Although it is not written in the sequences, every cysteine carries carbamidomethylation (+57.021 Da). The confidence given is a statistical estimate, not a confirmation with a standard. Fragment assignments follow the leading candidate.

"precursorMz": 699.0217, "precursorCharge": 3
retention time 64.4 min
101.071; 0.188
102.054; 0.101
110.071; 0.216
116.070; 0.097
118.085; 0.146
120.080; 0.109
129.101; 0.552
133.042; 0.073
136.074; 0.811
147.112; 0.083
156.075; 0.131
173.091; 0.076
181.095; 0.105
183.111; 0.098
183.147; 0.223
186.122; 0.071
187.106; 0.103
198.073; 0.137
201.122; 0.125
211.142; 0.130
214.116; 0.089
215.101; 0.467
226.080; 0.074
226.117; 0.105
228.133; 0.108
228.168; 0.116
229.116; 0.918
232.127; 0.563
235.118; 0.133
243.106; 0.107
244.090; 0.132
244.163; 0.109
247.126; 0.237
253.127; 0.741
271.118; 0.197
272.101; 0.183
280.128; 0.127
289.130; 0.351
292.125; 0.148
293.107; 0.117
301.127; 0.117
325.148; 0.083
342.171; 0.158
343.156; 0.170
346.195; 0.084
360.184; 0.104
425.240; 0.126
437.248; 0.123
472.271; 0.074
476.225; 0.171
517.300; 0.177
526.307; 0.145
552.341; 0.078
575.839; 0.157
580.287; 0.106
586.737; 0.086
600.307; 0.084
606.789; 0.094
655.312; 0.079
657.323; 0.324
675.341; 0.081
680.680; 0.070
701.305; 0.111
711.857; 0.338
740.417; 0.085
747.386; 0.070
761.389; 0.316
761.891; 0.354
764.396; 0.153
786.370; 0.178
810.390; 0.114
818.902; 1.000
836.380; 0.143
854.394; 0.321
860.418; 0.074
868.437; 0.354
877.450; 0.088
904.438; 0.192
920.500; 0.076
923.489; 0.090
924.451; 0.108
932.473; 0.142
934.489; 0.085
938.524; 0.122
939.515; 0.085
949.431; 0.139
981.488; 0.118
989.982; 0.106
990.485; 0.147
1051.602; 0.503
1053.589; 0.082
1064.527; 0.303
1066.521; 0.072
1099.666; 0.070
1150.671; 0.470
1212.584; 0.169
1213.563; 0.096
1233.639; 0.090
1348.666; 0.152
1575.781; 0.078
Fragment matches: 101.071 Imm-Q; 102.054 Imm-E; 110.071 Imm-H; 118.085 y1+; 120.080 Imm-F; 133.042 a1+; 214.116 y2-H2O+; 215.101 y2-NH3+; 232.127 y2+; 271.118 b2-H2O+; 272.101 b2-NH3+; 289.130 b2+; 342.171 y3-H2O+; 343.156 y3-NH3+; 360.184 y3+; 606.789 b10++; 655.312 b11++; 711.857 b12++; 761.389 b13++; 761.891 b13++ isotope; 810.390 b14-NH3++; 818.902 b14++; 868.437 b15++; 932.473 b16++
First choice: CKPVNTFVHEPLVDVQNV, 0.98
Modified residues: only the fixed ones
Elemental formula: C93H147N25O28S
Error: -6.5 ppm
Bond coverage: 9 of 17
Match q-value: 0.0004
Peptide ends: one end was not made by the enzyme

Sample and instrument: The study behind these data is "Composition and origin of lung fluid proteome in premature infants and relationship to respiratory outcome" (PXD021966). The sample was taken from Homo sapiens. Enzyme: trypsin. Fragmentation was carried out by HCD, with Q Exactive as the instrument.